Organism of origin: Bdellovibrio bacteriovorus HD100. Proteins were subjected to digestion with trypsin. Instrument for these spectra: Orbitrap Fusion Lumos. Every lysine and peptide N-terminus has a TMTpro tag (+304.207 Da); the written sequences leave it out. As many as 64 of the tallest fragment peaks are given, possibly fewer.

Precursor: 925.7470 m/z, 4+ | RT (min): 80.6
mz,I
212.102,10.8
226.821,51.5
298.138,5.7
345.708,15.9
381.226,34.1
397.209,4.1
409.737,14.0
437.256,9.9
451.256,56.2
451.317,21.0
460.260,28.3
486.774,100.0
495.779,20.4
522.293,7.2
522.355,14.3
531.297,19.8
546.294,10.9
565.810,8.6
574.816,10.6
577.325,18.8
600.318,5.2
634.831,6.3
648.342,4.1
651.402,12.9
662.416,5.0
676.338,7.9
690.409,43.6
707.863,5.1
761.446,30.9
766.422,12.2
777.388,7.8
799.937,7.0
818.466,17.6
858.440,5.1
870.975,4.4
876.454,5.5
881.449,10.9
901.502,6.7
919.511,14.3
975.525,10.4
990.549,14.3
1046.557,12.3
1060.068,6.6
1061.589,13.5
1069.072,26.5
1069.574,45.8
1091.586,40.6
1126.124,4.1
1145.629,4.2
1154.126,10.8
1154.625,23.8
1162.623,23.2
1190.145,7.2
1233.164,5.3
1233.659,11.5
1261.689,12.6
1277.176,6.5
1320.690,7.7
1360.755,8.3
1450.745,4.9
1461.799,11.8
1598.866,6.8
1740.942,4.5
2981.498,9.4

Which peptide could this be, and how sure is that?
AGSGLAGTAASSSAGIPAEVAAHTVVAPLDDEAK, probability 99%

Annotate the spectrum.
298.138: int PAE
397.209: int PAEV
451.317: y1
522.355: y2
546.294: y7 2+
577.325: b4
651.402: y3
662.416: a5
690.409: b5
761.446: b6
766.422: y4
799.937: y12 2+
818.466: b7
870.975: y14 2+
881.449: y5
901.502: b8-H2O
919.511: b8
990.549: b9
1060.068: y18-H2O 2+
1061.589: b10
1069.072: y18 2+
1069.574: y18 2+ iso1
1091.586: y7
1154.126: y20 2+
1154.625: y20 2+ iso1
1162.623: y8
1233.164: y22 2+
1233.659: y22 2+ iso1
1261.689: y9
1360.755: y10
1450.745: b15
1461.799: y11
1598.866: y12
1740.942: y14

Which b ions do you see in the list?
b4, b5, b6, b7, b8, b9, b10 and b15.